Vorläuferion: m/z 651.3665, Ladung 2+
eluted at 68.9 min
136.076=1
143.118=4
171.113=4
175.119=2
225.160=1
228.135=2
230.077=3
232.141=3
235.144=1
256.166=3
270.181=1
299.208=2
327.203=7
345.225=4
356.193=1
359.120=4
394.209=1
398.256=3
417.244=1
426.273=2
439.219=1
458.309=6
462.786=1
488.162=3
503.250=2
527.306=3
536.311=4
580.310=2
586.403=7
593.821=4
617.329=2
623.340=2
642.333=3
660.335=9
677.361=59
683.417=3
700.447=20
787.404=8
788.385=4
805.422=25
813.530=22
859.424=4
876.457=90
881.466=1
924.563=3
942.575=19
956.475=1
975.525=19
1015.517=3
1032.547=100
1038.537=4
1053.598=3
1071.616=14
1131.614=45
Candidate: AVVGVAQPYLER
Confidence: firm
PTMs: none
Formula: C59H96N16O17
Share of listed intensity explained: 73%
Protein: Cartilage intermediate layer protein 2 (Cilp2, D3Z7H8)
Location: 836-847
Peptide ends: one end was not made by the enzyme
Residues the ladder does not order: A1-V2, L10-E11
Fragment matches:
175.119 → y1 +R
417.244 → y3 +LE
580.310 → y4 +Y
677.361 → y5 +P
805.422 → y6 +Q
876.457 → y7 +A
975.525 → y8 +V
1032.547 → y9 +G
1131.614 → y10 +V
171.113 → b2 +AV
270.181 → b3 +V
327.203 → b4 +G
426.273 → b5 +V
660.335 → y5-NH3
787.404 → y6-H2O
394.209 → y6-H2O^2
859.424 → y7-NH3
1015.517 → y9-NH3
143.118 → a2
299.208 → a4
228.135 → int(GVA)
256.166 → int(VVG)
356.193 → int(GVAQ)
503.250 → int(PYLE)
136.076 → imm Y

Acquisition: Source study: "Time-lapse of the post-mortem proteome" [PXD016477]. The sample was taken from Mus musculus. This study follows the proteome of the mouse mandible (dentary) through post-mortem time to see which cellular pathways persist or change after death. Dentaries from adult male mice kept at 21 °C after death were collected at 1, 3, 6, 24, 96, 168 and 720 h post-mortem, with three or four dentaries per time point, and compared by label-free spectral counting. Dentaries cleaned, crushed, HCl-demineralised; pellet resuspended in ammonium bicarbonate/DTT/urea, trypsin digested; nano-LC C18 120 min gradient on Q Exactive, DDA top-10, label-free spectral counting. Recorded for this sample: strain: CBB6F1; material: mandible (dentary); genotype: wild type; treatment: post-mortem at 21 °C; time: 24 h post-mortem. Enzyme used for proteolysis: trypsin. Acquisition was done on Q Exactive.